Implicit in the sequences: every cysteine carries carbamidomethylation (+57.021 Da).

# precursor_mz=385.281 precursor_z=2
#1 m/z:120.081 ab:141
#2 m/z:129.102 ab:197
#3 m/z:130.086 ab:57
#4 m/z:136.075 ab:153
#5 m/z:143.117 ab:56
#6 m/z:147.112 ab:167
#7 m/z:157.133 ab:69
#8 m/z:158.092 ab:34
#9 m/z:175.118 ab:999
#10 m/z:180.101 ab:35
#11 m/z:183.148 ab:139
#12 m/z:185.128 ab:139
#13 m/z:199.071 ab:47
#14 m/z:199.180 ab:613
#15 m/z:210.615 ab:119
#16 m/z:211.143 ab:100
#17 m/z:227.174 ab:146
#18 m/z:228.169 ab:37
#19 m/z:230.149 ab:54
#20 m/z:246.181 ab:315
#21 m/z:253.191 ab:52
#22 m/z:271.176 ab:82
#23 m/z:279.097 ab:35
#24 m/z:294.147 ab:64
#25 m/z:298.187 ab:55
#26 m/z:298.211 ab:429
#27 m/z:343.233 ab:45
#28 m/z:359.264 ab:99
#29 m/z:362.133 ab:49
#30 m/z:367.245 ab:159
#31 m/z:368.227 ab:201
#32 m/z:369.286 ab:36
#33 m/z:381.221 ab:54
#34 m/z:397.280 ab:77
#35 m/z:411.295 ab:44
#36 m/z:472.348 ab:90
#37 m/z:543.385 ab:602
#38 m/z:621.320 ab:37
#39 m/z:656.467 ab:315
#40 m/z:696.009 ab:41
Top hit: LLALIVK (95%)
PTMs: none | Calculated mass: 768.5473 Da | Explained intensity: 55% | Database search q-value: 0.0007 | Precursor neutral mass: 768.547 Da
Identified fragments: 129.102: y(1)-18, 130.086: y(1)-17, 147.112: y(1), 157.133: internal LA-28, 185.128: internal LA, 199.180: a(2), 227.174: b(2), 228.169: y(2)-18, 246.181: y(2), 298.211: b(3), 359.264: y(3), 397.280: internal ALIV, 411.295: b(4), 472.348: y(4), 543.385: y(5), 656.467: y(6)

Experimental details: The biological source of the sample is Actinia fragacea. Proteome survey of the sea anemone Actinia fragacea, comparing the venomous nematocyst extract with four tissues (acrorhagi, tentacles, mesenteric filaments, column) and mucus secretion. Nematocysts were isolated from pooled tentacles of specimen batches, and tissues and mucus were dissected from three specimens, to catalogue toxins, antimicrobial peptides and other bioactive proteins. Sample conditions: material: nematocysts; extract: SDT buffer protein extract, trypsin digest. Protein cleavage by trypsin. Instrument used: Q Exactive HF.